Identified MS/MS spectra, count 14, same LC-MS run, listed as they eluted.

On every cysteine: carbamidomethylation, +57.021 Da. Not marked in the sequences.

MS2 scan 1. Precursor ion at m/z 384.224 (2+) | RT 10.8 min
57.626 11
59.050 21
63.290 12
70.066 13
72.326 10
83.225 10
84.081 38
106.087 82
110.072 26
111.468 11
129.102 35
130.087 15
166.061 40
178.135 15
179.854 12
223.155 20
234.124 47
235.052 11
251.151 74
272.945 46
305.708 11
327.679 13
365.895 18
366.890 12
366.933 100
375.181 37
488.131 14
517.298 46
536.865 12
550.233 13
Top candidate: LHPSSVK (prob. 90%)
Bonds covered: 2 of 6
Fragment matches: y5 = 517.298, y6 2+ = 327.679, b2 = 251.151, y1-H2O = 129.102, y1-NH3 = 130.087, a2 = 223.155, immonium P = 70.066, immonium K-NH3 = 84.081, immonium H = 110.072

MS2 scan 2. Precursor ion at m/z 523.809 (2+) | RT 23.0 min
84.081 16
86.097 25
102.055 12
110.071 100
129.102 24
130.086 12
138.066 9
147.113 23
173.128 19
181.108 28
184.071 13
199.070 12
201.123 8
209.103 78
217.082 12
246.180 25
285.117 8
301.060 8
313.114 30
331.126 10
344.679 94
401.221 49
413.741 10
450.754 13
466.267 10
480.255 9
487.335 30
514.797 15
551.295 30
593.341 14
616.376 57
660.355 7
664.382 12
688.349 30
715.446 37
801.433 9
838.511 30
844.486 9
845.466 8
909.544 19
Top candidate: HAGLTAHIVK (prob. 99%)
Bonds covered: 7 of 9
Fragment matches: y1 = 147.113, y2 = 246.180, y8 = 838.511, y9 = 909.544, b2 = 209.103, b5 = 480.255, b6 = 551.295, b7 = 688.349, b7 2+ = 344.679, b8 = 801.433, b8 2+ = 401.221, b9 2+ = 450.754, y1-H2O = 129.102, y1-NH3 = 130.086, a2 = 181.108, a7 = 660.355, precursor-H2O 2+ = 514.797, immonium K-NH3 = 84.081, immonium L/I = 86.097, immonium H = 110.071
Further peaks fit a co-eluting peptide: GGSEVEALRK, charge 2, m/z 523.29; its peaks: b4 = 331.126, y4 = 487.335, y5 = 616.376, y6 = 715.446, y7 = 844.486

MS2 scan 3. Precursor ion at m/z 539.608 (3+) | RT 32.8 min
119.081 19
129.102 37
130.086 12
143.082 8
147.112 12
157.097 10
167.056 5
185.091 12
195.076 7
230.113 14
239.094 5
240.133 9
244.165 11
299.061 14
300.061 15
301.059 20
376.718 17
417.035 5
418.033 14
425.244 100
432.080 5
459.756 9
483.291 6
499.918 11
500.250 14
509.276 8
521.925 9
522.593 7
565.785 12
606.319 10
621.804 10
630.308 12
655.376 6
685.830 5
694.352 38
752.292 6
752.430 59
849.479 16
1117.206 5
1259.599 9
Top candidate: TQKEYYLREQMK (prob. 90%)
Bonds covered: 4 of 11
Fragment matches: y1 = 147.112, y8 2+ = 565.785, y9 = 1259.599, y9 2+ = 630.308, y10 2+ = 694.352, b2 = 230.113, y1-H2O = 129.102, y1-NH3 = 130.086
Further peaks fit a co-eluting peptide: AASPPATPAAPK, charge 2, m/z 539.80; its peaks: b2 = 143.082, y2 = 244.165, y5 = 483.291, y7 = 655.376, y8 = 752.430, y9 = 849.479

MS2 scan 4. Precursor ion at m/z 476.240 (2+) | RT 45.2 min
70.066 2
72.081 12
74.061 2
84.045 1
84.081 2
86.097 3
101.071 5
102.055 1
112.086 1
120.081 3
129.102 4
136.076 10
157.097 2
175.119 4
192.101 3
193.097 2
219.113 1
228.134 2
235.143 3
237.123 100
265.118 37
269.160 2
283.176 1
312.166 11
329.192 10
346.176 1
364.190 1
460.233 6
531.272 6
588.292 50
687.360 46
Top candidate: TYVGAMPGR (prob. 99%)
Bonds covered: 6 of 8
Fragment matches: y1 = 175.119, y3 = 329.192, y4 = 460.233, y5 = 531.272, y6 = 588.292, y7 = 687.360, b2 = 265.118, b3 = 364.190, y3-NH3 = 312.166, b3-H2O = 346.176, a1 = 74.061, a2 = 237.123, internal-VG-CO = 129.102, internal-VG = 157.097, internal-VGA = 228.134, immonium P = 70.066, immonium V = 72.081, immonium R-NH3 = 112.086, immonium Y = 136.076

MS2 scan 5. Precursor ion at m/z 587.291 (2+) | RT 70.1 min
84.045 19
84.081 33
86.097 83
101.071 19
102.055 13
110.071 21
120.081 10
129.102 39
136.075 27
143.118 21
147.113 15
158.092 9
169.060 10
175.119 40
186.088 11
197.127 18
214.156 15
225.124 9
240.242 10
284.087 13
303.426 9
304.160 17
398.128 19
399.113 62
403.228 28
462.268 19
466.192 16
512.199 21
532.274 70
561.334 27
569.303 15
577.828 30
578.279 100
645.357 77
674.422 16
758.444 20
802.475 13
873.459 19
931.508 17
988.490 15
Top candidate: QGDDLLEVER (prob. 99%)
Bonds covered: 8 of 9
Fragment matches: y1 = 175.119, y2 = 304.160, y3 = 403.228, y4 = 532.274, y5 = 645.357, y6 = 758.444, y7 = 873.459, y8 = 988.490, b2 = 186.088, b2-NH3 = 169.060, b3-NH3 = 284.087, b4-H2O = 398.128, b4-NH3 = 399.113, b5-NH3 = 512.199, a1 = 101.071, a2 = 158.092, precursor-H2O 2+ = 578.279, immonium E-H2O = 84.045, immonium L/I = 86.097, immonium E = 102.055
Further peaks fit a co-eluting peptide: QLEQLVTVSR, charge 2, m/z 586.84; its peaks: y4 = 462.268, y5 = 561.334, y6 = 674.422, y7 = 802.475

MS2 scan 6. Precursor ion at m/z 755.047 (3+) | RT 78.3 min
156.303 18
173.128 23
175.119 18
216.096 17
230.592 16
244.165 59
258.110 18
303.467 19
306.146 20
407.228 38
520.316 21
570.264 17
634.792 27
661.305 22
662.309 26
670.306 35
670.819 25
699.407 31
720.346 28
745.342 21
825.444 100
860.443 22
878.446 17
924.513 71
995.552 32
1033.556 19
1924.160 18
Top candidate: EKHGTEITDQEAVAYALYPK (prob. 90%)
Bonds covered: 7 of 19
Fragment matches: y2 = 244.165, y3 = 407.228, y4 = 520.316, y7 = 825.444, y8 = 924.513, y9 = 995.552, b10 2+ = 570.264, b11 2+ = 634.792, b12 2+ = 670.306, b8-H2O = 878.446, b12-H2O 2+ = 661.305, internal-AYA = 306.146

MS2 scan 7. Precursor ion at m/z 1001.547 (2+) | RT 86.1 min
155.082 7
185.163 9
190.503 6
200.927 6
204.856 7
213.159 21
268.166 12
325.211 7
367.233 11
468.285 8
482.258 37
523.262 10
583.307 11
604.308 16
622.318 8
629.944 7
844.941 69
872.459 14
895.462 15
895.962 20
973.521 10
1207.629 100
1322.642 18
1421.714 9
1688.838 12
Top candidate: LVTPGLVDPHTHLVFGGSR (prob. 99%)
Bonds covered: 10 of 18
Fragment matches: y5 = 523.262, y6 = 622.318, y8 = 872.459, y9 = 973.521, y11 = 1207.629, y11 2+ = 604.308, y12 = 1322.642, y13 = 1421.714, y16 2+ = 844.941, y17 2+ = 895.462, b2 = 213.159, b5 = 468.285, a2 = 185.163, internal-PG = 155.082, internal-PGL = 268.166, internal-PGLV = 367.233, internal-PGLVD = 482.258, y17 2+ isotope = 895.962

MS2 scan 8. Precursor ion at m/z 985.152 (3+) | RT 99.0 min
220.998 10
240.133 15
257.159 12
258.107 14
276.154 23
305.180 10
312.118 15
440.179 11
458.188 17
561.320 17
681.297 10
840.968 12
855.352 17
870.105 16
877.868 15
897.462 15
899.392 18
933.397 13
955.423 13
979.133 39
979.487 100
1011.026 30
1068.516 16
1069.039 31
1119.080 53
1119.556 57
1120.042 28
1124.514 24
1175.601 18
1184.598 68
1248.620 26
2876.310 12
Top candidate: EAEQKMTDGAVLVTTSTDRDMITALEK (prob. 90%)
Bonds covered: 7 of 26
Fragment matches: y2 = 276.154, y5 = 561.320, y16 2+ = 897.462, y19 2+ = 1011.026, y21 2+ = 1119.080, y22 2+ = 1184.598, y23 2+ = 1248.620, b4 = 458.188, b8 = 933.397, y22-H2O 2+ = 1175.601, b3-H2O = 312.118, b4-H2O = 440.179, precursor-H2O 3+ = 979.133, precursor-NH3 3+ = 979.487, internal-QK = 257.159, internal-EQ = 258.107

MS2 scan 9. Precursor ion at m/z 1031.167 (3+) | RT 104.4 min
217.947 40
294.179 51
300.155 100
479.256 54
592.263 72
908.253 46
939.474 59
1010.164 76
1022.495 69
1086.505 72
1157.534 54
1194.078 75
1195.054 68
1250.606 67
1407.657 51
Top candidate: LADYEITDEKLDTIADKAM(+15.99)ANGAFGQFK (prob. 90%)
Bonds covered: 8 of 27
Fragment matches: y2 = 294.179, y4 = 479.256, y9 = 939.474, y10 = 1086.505, y11 = 1157.534, y22 2+ = 1194.078, y23 2+ = 1250.606, b3 = 300.155, b5 = 592.263

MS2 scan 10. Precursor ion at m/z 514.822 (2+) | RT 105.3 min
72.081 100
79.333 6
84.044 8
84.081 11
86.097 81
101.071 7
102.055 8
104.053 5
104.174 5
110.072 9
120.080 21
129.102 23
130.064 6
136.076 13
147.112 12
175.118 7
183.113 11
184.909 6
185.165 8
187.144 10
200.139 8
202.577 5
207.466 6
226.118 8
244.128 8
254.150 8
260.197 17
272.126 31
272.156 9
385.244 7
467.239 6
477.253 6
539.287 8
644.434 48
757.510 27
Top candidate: GDVLGTLILK (prob. 90%)
Bonds covered: 4 of 9
Fragment matches: y1 = 147.112, y2 = 260.197, y6 = 644.434, y7 = 757.510, b3 = 272.126, y1-H2O = 129.102, a3 = 244.128, internal-LGTL = 385.244, immonium V = 72.081, immonium K-NH3 = 84.081, immonium L/I = 86.097

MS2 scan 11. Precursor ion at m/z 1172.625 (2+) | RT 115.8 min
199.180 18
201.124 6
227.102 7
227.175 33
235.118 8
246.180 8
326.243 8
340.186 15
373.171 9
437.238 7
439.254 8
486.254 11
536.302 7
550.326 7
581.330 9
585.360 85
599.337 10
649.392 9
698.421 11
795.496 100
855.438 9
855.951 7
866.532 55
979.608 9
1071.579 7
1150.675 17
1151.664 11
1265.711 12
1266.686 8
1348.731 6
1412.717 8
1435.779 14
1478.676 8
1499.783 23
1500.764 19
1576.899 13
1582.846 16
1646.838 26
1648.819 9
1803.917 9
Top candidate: LIVTDGVFSM(+15.99)DGNIAPLPEIVK (prob. 99%)
Bonds covered: 13 of 21
Fragment matches: y2 = 246.180, y5 = 585.360, y7 = 795.496, y8 = 866.532, y9 = 979.608, y11 = 1150.675, y12 = 1265.711, y13 = 1412.717, y14 = 1499.783, b2 = 227.175, b3 = 326.243, b6 = 599.337, b16 = 1646.838, y14-CH4SO = 1435.779, y15-CH4SO = 1582.846, b6-H2O = 581.330, a2 = 199.180, internal-VT = 201.124, internal-PE = 227.102, internal-LPE = 340.186, internal-VTDG = 373.171, internal-PLPE = 437.238, internal-PEIV = 439.254, internal-PLPEI = 550.326, internal-PLPEIV = 649.392

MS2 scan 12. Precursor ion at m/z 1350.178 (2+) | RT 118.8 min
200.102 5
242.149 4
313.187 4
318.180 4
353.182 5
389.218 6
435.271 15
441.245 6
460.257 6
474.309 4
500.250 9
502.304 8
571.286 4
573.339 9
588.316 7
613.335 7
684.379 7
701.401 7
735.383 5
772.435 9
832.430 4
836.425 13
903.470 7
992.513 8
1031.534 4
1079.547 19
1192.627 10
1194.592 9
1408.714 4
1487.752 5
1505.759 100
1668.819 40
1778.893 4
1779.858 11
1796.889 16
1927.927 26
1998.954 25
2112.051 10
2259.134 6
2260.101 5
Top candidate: AQAGLFLAMQYPSEISGVTNADFLR (prob. 99%)
Bonds covered: 15 of 24
Fragment matches: y3 = 435.271, y6 = 735.383, y7 = 836.425, y9 = 992.513, y10 = 1079.547, y11 = 1192.627, y13 = 1408.714, y14 = 1505.759, y15 = 1668.819, y16 = 1796.889, y17 = 1927.927, y18 = 1998.954, y19 = 2112.051, y20 = 2259.134, b2 = 200.102, b5 = 441.245, b6 = 588.316, b7 = 701.401, b8 = 772.435, b9 = 903.470, b10 = 1031.534, b11 = 1194.592, y14-H2O = 1487.752, y16-H2O = 1778.893, y16-NH3 = 1779.858, b6-NH3 = 571.286, b7-NH3 = 684.379, internal-AGL = 242.149, internal-GLF = 318.180, internal-AGLF = 389.218

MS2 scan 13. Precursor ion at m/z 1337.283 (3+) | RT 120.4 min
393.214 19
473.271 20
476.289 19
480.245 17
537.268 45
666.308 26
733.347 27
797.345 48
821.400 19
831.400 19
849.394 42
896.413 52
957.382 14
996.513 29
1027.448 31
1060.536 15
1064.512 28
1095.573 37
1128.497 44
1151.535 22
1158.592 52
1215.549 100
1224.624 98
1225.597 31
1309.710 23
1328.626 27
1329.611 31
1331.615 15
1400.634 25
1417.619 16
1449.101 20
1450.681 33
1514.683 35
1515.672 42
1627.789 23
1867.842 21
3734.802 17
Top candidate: GILGYSEEPLVSGDYNGNQNSSTIDALSTMVMEGSM(+15.99)VK (prob. 90%)
Bonds covered: 14 of 37
Fragment matches: y3 = 393.214, y4 = 480.245, y5 = 537.268, y6 = 666.308, y7 = 797.345, y8 = 896.413, y9 = 1027.448, y10 = 1128.497, y11 = 1215.549, y12 = 1328.626, y14 = 1514.683, y15 = 1627.789, b8 = 849.394, b11 = 1158.592, y5-CH4SO = 473.271, y7-CH4SO = 733.347, y11-CH4SO = 1151.535, y14-CH4SO = 1450.681, y27-H2O 2+ = 1417.619, b8-H2O = 831.400, a8 = 821.400, precursor-NH3 3+ = 1331.615

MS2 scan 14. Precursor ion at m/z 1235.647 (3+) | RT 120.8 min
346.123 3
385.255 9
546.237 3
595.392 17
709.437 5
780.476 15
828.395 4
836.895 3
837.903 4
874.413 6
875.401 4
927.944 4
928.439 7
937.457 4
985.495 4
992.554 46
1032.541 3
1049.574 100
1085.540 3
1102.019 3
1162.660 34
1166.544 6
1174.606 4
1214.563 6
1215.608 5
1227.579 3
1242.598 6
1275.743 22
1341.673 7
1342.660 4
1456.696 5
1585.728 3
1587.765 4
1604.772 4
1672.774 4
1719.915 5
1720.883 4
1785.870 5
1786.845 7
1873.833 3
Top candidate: EEISQMRPATVVDESLSLTDEVILGPDANPLPLR (prob. 90%)
Bonds covered: 16 of 33
Fragment matches: y3 = 385.255, y5 = 595.392, y6 = 709.437, y7 = 780.476, y9 = 992.554, y10 = 1049.574, y11 = 1162.660, y12 = 1275.743, y16 = 1719.915, b7 = 874.413, b11 = 1242.598, b12 = 1341.673, b13 = 1456.696, b14 = 1585.728, b15 = 1672.774, b15 2+ = 836.895, b16 = 1785.870, b22 2+ = 1215.608, y10-NH3 = 1032.541, b15-NH3 2+ = 828.395, b17-H2O 2+ = 927.944, b17-NH3 2+ = 928.439, internal-TDE = 346.123

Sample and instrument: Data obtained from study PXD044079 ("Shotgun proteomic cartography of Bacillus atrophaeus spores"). Sampled organism(s): Bacillus atrophaeus ATCC 9372. Experimental condition: strain: ATCC 9372; material: spores; extract: SDS-PAGE single band, trypsin digest. The protease here was trypsin. Which instrument? Q Exactive HF.